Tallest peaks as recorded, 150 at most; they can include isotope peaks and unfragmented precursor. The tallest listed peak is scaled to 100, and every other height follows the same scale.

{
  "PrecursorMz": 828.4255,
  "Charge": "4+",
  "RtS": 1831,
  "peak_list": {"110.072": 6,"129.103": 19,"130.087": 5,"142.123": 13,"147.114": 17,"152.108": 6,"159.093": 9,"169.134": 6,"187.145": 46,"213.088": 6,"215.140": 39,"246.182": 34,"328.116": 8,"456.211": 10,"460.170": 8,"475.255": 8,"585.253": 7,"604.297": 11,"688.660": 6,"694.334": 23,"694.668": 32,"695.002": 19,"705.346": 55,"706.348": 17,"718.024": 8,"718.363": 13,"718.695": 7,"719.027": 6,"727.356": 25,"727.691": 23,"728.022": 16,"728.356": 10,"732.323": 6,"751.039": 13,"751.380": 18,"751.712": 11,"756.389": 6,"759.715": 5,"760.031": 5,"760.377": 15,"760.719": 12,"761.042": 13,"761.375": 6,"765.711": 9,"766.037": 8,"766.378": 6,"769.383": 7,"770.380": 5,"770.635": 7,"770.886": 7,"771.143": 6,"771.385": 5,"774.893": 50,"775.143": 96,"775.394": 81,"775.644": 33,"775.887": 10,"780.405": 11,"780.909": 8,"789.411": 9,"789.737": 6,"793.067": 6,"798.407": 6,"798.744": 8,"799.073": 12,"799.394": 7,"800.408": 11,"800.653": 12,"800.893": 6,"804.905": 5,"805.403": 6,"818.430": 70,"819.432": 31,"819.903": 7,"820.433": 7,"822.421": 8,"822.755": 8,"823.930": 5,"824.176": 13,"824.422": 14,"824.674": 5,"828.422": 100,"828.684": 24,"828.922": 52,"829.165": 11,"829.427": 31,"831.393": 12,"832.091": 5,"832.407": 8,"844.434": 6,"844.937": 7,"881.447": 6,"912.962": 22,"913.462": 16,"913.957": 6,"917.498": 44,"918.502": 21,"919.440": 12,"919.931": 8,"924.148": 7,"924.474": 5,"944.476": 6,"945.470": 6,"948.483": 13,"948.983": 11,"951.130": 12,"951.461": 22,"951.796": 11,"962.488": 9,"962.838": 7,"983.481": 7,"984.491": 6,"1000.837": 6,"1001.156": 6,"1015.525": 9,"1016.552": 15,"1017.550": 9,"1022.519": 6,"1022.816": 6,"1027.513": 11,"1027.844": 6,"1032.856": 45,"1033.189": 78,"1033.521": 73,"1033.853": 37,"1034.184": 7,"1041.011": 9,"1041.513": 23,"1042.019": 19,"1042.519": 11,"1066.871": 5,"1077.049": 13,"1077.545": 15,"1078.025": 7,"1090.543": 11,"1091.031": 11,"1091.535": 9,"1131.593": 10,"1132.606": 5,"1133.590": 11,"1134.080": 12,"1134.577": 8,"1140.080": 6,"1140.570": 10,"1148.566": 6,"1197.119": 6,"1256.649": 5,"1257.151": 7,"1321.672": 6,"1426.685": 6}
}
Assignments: y_1+ +K 147.114 | y_2+ +V 246.182 | y_4+ +ND 475.255 | y_5+ +E 604.297 | y_6+ +T 705.346 | y_7+ +I 818.430 | y_8+ +V 917.498 | y_9+ +V 1016.552 | y_10+ +D 1131.593 | y_15++ 780.405 | y_16++ +Q 844.434 | y_17++ +H 912.962 | y_18++ +A 948.483 | y_19++ +W 1041.513 | y_20++ +A 1077.049 | y_20+++ 718.363 | y_21++ +L 1133.590 | y_23++ +FV 1256.649 | y_28+++ 1032.856 | y_28++++ 774.893 | b_2+ +LT 215.140 | b_7+ 799.394 | b_20++ 1090.543 | b_20+++ 727.356 | b_21+++ +D 765.711 | b_28+++ 1022.519 | y_1-H2O+ 129.103 | y_1-NH3+ 130.087 | y_7-H2O+ 800.408 | b_9-H2O+ 1027.513 | a_2+ 187.145 | prec-H2O++++ 823.930 | prec-NH3++++ 824.176 | prec++++ 828.422 | PD internal 213.088 | PDD internal 328.116 | PDDK internal 456.211 | TEND internal 460.170 | PDDKE internal 585.253 | PDDKEF internal 732.323 | imm(H) 110.072 | imm(W) 159.093 | y_6+ iso1 706.348 | y_20+++ iso1 718.695 | y_20+++ iso2 719.027 | b_20+++ iso1 727.691 | b_20+++ iso2 728.022 | b_20+++ iso3 728.356 | y_28++++ iso1 775.143 | y_28++++ iso2 775.394 | y_28++++ iso3 775.644 | y_15++ iso1 780.909 | y_7+ iso1 819.432 | y_7+ iso2 820.433 | prec-NH3++++ iso1 824.422 | prec-NH3++++ iso2 824.674 | y_16++ iso1 844.937 | y_17++ iso1 913.462 | y_17++ iso2 913.957 | y_8+ iso1 918.502 | y_18++ iso1 948.983 | y_9+ iso1 1017.550 | y_28+++ iso1 1033.189 | y_28+++ iso2 1033.521 | y_28+++ iso3 1033.853 | y_19++ iso1 1042.019 | y_19++ iso2 1042.519 | y_20++ iso1 1077.545 | y_10+ iso1 1132.606 | y_23++ iso1 1257.151
Suggested sequence: LTPDDKEFVLAWAHQAGGDKDVVITENDVK
Chance of being right: 99%
Other candidates: -
Monoisotopic mass: 3309.6517 Da; Error: +6.4 ppm; Explained intensity: 66%; From protein: 2Fe-2S ferredoxin-type iron-sulfur binding domain protein (DEACI_1302, A0A8S0WPD4); Protein positions: 485-514; Order not shown by the fragments: L1-T2, P3-E7, F8-V9, A16-K20, N27-D28

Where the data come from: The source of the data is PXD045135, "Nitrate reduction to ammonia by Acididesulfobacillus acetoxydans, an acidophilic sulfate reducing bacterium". The material is from Acididesulfobacillus acetoxydans. Sample conditions: strain: DSM 29876; material: cells; medium: anoxic basal medium with glycerol and yeast extract; time: mid-exponential phase; treatment: nitrate as electron acceptor (20 mM nitrate). Proteins were cut into peptides with trypsin. Recorded with HCD fragmentation (instrument: Orbitrap Exploris 480).